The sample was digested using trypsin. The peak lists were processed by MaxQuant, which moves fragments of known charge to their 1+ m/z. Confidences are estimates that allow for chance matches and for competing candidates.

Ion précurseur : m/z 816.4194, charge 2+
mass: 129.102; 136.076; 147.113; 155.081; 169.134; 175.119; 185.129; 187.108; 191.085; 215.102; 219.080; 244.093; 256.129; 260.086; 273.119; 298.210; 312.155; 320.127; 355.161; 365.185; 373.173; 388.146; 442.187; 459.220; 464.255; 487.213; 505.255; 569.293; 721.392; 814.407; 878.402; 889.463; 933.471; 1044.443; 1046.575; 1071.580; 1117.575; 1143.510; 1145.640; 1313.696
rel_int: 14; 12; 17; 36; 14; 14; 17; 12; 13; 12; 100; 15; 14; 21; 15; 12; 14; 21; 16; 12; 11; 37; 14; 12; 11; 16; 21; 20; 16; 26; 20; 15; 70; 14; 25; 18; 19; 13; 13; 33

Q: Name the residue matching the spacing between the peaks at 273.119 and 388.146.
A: Between the peaks lies a gap of 115.027, matching aspartate (D), for which the residue mass is 115.027.

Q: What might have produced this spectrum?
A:
1) SGQDVVLPDGSLVMSK 0.99

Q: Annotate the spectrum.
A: 147.113: y1 | 365.185: y3 | 464.255: y4 | 721.392: y7 | 933.471: y9 | 273.119: b3 | 388.146: b4 | 487.213: b5 | 129.102: y1-H2O | 459.220: a5 | 260.086: internal-DGS | 373.173: internal-DGSL | 569.293: internal-PDGSLV